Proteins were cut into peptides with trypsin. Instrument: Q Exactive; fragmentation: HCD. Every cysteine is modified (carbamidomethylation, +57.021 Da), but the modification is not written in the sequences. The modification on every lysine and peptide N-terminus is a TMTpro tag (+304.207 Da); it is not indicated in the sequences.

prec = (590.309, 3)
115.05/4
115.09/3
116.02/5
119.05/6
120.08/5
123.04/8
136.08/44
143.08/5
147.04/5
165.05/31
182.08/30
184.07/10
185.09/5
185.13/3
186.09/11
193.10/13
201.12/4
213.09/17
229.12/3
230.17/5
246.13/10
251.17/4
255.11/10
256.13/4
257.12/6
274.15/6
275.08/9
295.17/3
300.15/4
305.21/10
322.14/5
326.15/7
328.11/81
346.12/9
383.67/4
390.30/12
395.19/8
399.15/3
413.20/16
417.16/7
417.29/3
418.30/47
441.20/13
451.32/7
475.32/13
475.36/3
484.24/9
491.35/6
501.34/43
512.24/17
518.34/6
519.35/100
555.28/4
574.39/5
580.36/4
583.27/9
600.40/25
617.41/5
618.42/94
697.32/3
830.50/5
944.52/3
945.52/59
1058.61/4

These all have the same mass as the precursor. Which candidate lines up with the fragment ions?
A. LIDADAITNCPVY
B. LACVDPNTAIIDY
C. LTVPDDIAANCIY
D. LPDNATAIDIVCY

Pick C, LTVPDDIAANCIY.

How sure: very high, 99%
Fragment assignments:
y1+ 182.08
y2+ 295.17
b1+ 418.30
b2+ 519.35
b3+ 618.42
b5+ 830.50
b6+ 945.52
b7+ 1058.61
b2-H2O+ 501.34
b3-H2O+ 600.40
a1+ 390.30
a2+ 491.35
int. AA-CO 115.09
int. AA 143.08
int. PD-CO 185.09
int. IA 185.13
int. AN 186.09
int. TV 201.12
int. PD 213.09
int. DI 229.12
int. AAN 257.12
int. NC 275.08
int. DIA 300.15
int. PDD 328.11
int. ANC 346.12
int. TVPD 413.20
int. AANC 417.16
int. PDDI 441.20
int. PDDIA 512.24
int. PDDIAA 583.27
imm. Y 136.08
cleaved tag 305.21